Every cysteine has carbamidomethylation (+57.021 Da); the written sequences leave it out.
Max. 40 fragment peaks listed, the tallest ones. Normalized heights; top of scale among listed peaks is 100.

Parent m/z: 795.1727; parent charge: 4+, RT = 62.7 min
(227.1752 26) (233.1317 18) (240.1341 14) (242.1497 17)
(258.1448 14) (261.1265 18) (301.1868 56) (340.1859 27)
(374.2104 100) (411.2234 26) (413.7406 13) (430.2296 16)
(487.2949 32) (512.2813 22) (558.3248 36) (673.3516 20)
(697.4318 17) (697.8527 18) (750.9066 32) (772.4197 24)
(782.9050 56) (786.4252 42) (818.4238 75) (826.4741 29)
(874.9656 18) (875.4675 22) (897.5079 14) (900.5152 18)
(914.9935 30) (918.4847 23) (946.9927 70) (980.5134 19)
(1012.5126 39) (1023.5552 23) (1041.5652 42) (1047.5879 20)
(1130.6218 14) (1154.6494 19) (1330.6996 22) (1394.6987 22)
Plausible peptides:
1. IIM[Oxidation]LPLEASGLMGSIAGIAEM[Oxidation]FKVDKEGPK (confidence 0.99)
Calculated mass: 3176.6535 Da
Explained intensity: 96%
From protein: Protein QmcA (VSAL_II0280, B6EQQ6)
Neutral mass: 3176.662 Da
Residues the ladder does not order: P5-L6, S9-G10, G17-I18, A19-M21, G28-K30
Matched peaks: 227.18 -> b2, 233.13 -> internal IM[Oxidation]-CO, 242.15 -> internal IAG, 258.14 -> y7^3+, 261.13 -> internal IM[Oxidation], 301.19 -> y3, 340.19 -> internal PLE, 374.21 -> b3, 411.22 -> internal PLEA, 430.23 -> y4, 487.29 -> b4, 558.32 -> y5, 673.35 -> y6, 697.43 -> b6, 697.85 -> y12^2+, 750.91 -> y14-CH4SO^2+, 772.42 -> y7, 782.91 -> y14^2+, 786.43 -> y15-CH4SO^2+, 818.42 -> y15^2+, 826.47 -> b7, 874.97 -> y16^2+, 875.47 -> y16^2+ M+1, 897.51 -> b8, 900.52 -> y8, 914.99 -> y18-CH4SO^2+, 918.48 -> y17^2+, 946.99 -> y18^2+, 980.51 -> y19-CH4SO^2+, 1012.51 -> y19^2+, 1023.56 -> b10-H2O, 1041.57 -> b10, 1047.59 -> y9, 1130.62 -> y10-CH4SO, 1154.65 -> b11, 1330.70 -> y12-CH4SO, 1394.70 -> y12

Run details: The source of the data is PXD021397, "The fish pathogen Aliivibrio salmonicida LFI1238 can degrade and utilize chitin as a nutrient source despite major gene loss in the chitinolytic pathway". Material from Aliivibrio salmonicida LFI1238 was analysed. Sample conditions: strain: LFI1238; medium: minimal medium with 1% beta-chitin as sole carbon source; time: mid-exponential phase. enzyme=trypsin. The fragmentation method was HCD, and the measurements were made on Q Exactive.